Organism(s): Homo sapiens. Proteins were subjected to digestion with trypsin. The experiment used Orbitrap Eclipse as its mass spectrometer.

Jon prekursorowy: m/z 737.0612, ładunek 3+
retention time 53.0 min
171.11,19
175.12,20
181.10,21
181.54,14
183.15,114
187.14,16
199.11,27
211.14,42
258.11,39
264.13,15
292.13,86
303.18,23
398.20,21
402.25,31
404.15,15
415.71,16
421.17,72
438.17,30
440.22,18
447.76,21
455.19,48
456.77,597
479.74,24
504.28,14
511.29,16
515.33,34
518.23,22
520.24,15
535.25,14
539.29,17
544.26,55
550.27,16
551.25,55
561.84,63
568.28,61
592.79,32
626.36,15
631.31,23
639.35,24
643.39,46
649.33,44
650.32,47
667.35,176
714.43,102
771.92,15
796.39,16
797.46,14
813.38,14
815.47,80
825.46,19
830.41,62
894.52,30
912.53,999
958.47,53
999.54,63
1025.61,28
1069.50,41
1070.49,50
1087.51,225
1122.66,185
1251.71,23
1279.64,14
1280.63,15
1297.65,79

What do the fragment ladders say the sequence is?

Charge 3+ and m/z 737.0612 put the neutral mass of the precursor at 2208.162 Da.

y series | from C-terminus | start H2O + H+ (19.018):
y1 175.12: +156.10 = R
y2 303.18: +128.06 = Q
y3 402.25: +99.07 = V
y4 515.33: +113.08 = L/I
y5 643.39: +128.06 = Q
y6 714.43: +71.04 = A
y7 815.47: +101.04 = T
y8 912.53: +97.06 = P
y9 1025.61: +113.08 = L/I
y10 1122.66: +97.05 = P
y11 1251.71: +129.05 = E
Beyond the last y ion, up to the whole peptide (MH+): 957.46 = an open gap

b series, N-terminal end first, starting from the mass of a proton (1.007):
b2 292.13: +291.12 = perhaps Q + Y (order unknown)
b3 455.19: +163.06 = Y
b4 568.28: +113.09 = L/I
b5 667.35: +99.07 = V
b6 830.41: +163.06 = Y
b7 958.47: +128.06 = Q
b8 1087.51: +129.04 = E
b10 1297.65: +210.14 = perhaps L/I + P (order unknown)

These singly charged ions give only part of the sequence: [291.12]YLVYQEPLPTAQLVQR. L stands for leucine or isoleucine, which have the same mass.

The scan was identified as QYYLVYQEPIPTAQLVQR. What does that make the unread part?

The gap of 291.12 is QY, calculated 291.122.
Peptide mass: 2208.158 Da (calculated).

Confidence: 0.99
Fragment matches: int. PT-CO = 171.11, y1 = 175.12, int. PT-H2O = 181.10, int. PI-CO = 183.15, int. PT = 199.11, int. PI = 211.14, int. QE = 258.11, a2 = 264.13, b2 = 292.13, y2 = 303.18, int. PTAQ = 398.20, y3 = 402.25, int. YQE = 421.17, b3-NH3 = 438.17, int. YYL = 440.22, y8-H2O++ = 447.76, b3 = 455.19, y8++ = 456.77, int. LVYQ = 504.28, int. PTAQL = 511.29, y4 = 515.33, int. YQEP = 518.23, int. VYQE = 520.24, int. YYLV = 539.29, b4-H2O = 550.27, b4-NH3 = 551.25, y10++ = 561.84, b4 = 568.28, y11++ = 626.36, a5 = 639.35, y5 = 643.39, b5-H2O = 649.33, b5-NH3 = 650.32, b5 = 667.35, y6 = 714.43, y13++ = 771.92, y7-H2O = 797.46, b6-NH3 = 813.38, y7 = 815.47, b6 = 830.41, y8-H2O = 894.52, y8 = 912.53, b7 = 958.47, y9 = 1025.61, b8-H2O = 1069.50, b8-NH3 = 1070.49, b8 = 1087.51, y10 = 1122.66, y11 = 1251.71, b10-H2O = 1279.64, b10-H2O M+1 = 1280.63, b10 = 1297.65